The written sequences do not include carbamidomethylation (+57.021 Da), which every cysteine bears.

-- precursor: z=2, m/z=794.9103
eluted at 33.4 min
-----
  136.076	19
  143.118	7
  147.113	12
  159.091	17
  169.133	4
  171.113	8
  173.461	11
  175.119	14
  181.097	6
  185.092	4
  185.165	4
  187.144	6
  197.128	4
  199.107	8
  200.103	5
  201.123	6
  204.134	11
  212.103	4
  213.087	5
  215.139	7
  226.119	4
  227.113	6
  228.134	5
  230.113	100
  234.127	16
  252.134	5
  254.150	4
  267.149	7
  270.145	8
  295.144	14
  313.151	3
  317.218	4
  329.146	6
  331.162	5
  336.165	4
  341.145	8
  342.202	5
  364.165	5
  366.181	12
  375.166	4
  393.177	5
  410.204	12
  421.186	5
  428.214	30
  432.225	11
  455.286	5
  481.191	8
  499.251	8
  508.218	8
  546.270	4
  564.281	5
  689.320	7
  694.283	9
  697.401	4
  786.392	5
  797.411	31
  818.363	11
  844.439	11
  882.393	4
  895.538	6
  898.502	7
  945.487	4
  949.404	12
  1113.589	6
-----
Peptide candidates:
* RNEILAVVGESGCGK [0.90]
PTMs: only the fixed ones
Theoretical neutral mass: 1587.8039 Da
Precursor mass error: +1.4 ppm
Observed mass: 1587.806 Da
Stretches of unproven order: R1-A6, G9-E10
Peak annotations: 147.113 -> y1, 204.134 -> y2, 364.165 -> y3, 421.186 -> y4, 508.218 -> y5, 694.283 -> y7, 697.401 -> b6, 786.392 -> precursor-NH3 2+, 895.538 -> b8
Probably co-isolated: IGDTHEGTATM(ox)DWMEQEQER (3+), giving 171.113 -> b2, 175.119 -> y1, 689.320 -> y5, 818.363 -> y6, 882.393 -> b9, 949.404 -> y7

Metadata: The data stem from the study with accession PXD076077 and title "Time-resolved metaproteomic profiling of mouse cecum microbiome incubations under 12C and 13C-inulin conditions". The proteins underwent trypsin digestion. Data were collected with HCD fragmentation on Orbitrap Fusion.